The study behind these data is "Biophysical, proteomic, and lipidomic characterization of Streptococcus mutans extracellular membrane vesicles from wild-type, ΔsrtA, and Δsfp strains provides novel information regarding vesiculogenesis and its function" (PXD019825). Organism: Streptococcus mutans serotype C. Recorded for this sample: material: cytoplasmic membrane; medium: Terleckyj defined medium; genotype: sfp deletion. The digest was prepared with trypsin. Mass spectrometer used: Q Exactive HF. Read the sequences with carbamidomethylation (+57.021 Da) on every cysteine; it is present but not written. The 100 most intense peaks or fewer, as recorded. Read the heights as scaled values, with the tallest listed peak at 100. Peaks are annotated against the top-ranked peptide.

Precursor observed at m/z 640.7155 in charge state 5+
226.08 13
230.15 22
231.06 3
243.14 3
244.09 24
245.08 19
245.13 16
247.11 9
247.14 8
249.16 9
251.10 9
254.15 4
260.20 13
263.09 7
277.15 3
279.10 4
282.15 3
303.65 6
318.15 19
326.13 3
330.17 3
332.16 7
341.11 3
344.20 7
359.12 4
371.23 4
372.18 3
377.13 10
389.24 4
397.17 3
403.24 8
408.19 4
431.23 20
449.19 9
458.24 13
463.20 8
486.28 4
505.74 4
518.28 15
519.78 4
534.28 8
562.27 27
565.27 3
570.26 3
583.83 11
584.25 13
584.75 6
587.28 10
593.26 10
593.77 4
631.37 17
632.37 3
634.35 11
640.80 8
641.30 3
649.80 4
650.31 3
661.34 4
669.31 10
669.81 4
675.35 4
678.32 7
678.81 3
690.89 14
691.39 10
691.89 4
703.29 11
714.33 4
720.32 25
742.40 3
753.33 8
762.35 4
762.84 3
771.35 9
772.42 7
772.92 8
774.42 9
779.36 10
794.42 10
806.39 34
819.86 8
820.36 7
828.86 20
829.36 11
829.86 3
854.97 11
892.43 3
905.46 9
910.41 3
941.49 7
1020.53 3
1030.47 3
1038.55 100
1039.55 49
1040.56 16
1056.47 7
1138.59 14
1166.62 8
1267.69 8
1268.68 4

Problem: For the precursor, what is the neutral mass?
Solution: The expression (m/z − 1.00728) × 5 evaluates to 3198.541 Da.

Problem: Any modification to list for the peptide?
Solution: No.

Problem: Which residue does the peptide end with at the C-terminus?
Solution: Lysine (K)

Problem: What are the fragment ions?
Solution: 260.20: y2, 389.24: y3, 518.28: y4, 631.37: y5, 794.42: y6, 941.49: y7, 1038.55: y8, 519.78: y8^2, 583.83: y9^2, 1267.69: y10, 634.35: y10^2, 690.89: y11^2, 772.42: y12^2, 1056.47: b10, 593.26: b11^2, 649.80: b12^2, 678.32: b13^2, 771.35: b15^2, 828.86: b16^2, 371.23: y3-H2O, 1020.53: y8-H2O, 282.15: b3-H2O, 397.17: b4-H2O, 584.25: b11-H2O^2, 669.31: b13-H2O^2, 762.35: b15-H2O^2, 819.86: b16-H2O^2, 244.09: internal GAD, 359.12: internal GADD, 372.18: internal LEE, 408.19: internal PFY, 779.36: internal PFYLEE, 584.75: b11-H2O^2 isotope, 593.77: b11^2 isotope, 632.37: y5 isotope, 669.81: b13-H2O^2 isotope, 691.39: y11^2 isotope, 691.89: y11^2 2nd isotope, 762.84: b15-H2O^2 isotope, 772.92: y12^2 isotope, 820.36: b16-H2O^2 isotope, 829.36: b16^2 isotope, 829.86: b16^2 2nd isotope, 1039.55: y8 isotope, 1040.56: y8 2nd isotope

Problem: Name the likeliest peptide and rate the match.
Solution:
1) EGLDDKGHGFELGADDYLTKPFYLEELK: very strong

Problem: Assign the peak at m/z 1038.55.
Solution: For m/z 1038.55, the assignment is y8: the last 8 residues (PFYLEELK), charge 1+.